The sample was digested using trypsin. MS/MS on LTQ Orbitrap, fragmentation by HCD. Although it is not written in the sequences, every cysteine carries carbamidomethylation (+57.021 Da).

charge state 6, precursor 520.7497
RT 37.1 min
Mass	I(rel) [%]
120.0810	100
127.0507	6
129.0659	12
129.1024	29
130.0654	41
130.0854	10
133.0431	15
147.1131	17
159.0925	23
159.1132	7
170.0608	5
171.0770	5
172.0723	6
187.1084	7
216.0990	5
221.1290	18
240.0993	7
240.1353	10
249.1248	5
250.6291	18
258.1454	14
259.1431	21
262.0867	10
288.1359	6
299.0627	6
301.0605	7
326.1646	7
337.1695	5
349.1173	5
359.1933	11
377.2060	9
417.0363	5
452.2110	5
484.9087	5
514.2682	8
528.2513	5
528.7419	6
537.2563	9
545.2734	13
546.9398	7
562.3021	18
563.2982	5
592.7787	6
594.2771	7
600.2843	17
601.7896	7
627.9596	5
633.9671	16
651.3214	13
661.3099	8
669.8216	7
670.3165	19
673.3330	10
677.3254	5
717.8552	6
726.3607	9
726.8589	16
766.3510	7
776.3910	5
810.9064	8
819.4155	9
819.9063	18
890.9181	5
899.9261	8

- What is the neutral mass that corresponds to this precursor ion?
  Taking the proton mass 1.00728 off the m/z and then multiplying by 6 gives 3118.455 Da.

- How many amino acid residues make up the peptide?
  The peptide is 26 residues long.

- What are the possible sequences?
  {"KETWQQGNTFTCSVLHEGLHN[Deamidated]HHTEK": 0.98}

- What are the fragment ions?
  147.11 [y1] | 377.21 [y3] | 514.27 [y4] | 651.32 [y5] | 326.16 [y5 2+] | 766.35 [y6] | 452.21 [y7 2+] | 601.79 [y10 2+] | 670.32 [y11 2+] | 726.86 [y12 2+] | 484.91 [y12 3+] | 776.39 [y13 2+] | 819.91 [y14 2+] | 546.94 [y14 3+] | 899.93 [y15 2+] | 600.28 [y15 3+] | 633.97 [y16 3+] | 258.15 [b2] | 359.19 [b3] | 545.27 [b4] | 673.33 [b5] | 337.17 [b5 2+] | 537.26 [b9 2+] | 661.31 [b11 2+] | 890.92 [b15 2+] | 129.10 [y1-H2O] | 130.09 [y1-NH3] | 249.12 [y4-NH3 2+] | 592.78 [y10-H2O 2+] | 717.86 [y12-H2O 2+] | 810.91 [y14-H2O 2+] | 240.14 [b2-H2O] | 528.25 [b4-NH3] | 528.74 [b9-NH3 2+] | 159.11 [internal SV-CO] | 172.07 [internal GN] | 187.11 [internal SV] | 216.10 [internal NT] | 262.09 [internal TC] | 288.14 [internal TW] | 349.12 [internal TCS] | 120.08 [imm(F)] | 133.04 [imm(C(cam))] | 159.09 [imm(W)]

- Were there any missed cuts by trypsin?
  The chain stayed uncut after K1, which makes 1.

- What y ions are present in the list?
  y1, y3, y4, y5, y6, y7, y10, y11, y12, y13, y14, y15 and y16.

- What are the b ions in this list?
  b2, b3, b4, b5, b9, b11 and b15.

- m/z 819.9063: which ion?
  m/z 819.9063 is identified as y14 2+, representing the last 14 residues (SVLHEGLHNHHTEK), charge 2+.